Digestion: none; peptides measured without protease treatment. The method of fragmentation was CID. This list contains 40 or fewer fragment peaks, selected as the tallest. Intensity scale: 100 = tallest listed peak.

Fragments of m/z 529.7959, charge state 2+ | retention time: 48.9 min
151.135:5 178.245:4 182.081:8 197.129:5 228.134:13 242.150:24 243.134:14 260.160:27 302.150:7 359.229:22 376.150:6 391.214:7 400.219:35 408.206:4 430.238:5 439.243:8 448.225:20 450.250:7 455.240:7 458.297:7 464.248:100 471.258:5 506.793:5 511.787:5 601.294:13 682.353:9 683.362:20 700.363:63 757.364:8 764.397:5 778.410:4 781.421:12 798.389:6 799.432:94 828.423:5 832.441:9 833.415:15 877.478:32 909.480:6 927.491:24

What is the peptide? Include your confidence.
ERSDIVVQI (almost certain, 99%)

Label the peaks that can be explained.
- 228.134: int VQ
- 242.150: y2-H2O
- 243.134: y2-NH3
- 260.160: y2
- 359.229: y3
- 391.214: b7-H2O^2+
- 400.219: b7^2+
- 455.240: b8-H2O^2+
- 458.297: y4
- 464.248: b8^2+
- 601.294: b5
- 682.353: b6-H2O
- 700.363: b6
- 781.421: b7-H2O
- 799.432: b7
- 909.480: b8-H2O
- 927.491: b8

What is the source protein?
Large subunit GTPase 1 homolog (LSG1, Q9H089), residues 172 to 180.